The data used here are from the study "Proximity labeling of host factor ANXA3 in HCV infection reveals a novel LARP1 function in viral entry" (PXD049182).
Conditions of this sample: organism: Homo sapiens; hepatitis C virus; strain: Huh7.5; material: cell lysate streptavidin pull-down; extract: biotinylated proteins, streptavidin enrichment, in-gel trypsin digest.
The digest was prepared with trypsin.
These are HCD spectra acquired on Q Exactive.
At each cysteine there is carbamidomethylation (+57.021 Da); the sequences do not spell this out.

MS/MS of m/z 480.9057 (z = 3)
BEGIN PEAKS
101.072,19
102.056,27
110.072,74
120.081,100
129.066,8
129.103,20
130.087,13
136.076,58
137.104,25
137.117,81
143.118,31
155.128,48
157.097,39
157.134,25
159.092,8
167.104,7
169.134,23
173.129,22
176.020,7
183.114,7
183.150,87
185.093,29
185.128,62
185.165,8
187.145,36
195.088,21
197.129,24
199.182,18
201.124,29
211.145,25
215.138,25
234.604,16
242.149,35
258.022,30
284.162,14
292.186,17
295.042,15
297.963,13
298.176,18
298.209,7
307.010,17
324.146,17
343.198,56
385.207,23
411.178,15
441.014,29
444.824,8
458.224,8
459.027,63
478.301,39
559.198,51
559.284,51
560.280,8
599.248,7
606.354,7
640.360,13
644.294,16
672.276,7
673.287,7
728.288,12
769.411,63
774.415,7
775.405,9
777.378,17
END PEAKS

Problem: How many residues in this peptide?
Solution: 13 residues.

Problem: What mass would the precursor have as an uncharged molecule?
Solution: 1439.695 Da [(m/z − 1.00728) × 3].

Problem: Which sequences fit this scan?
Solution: HGFCGIPITDTGR(+10)
Probability: 99%
Competing matches: none

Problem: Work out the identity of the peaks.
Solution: 110.072 [immonium H], 120.081 [immonium F], 185.128 [y1], 195.088 [b2], 242.149 [y2], 324.146 [b3-H2O], 343.198 [y3], 385.207 [y7^2], 458.224 [y4], 769.411 [y7]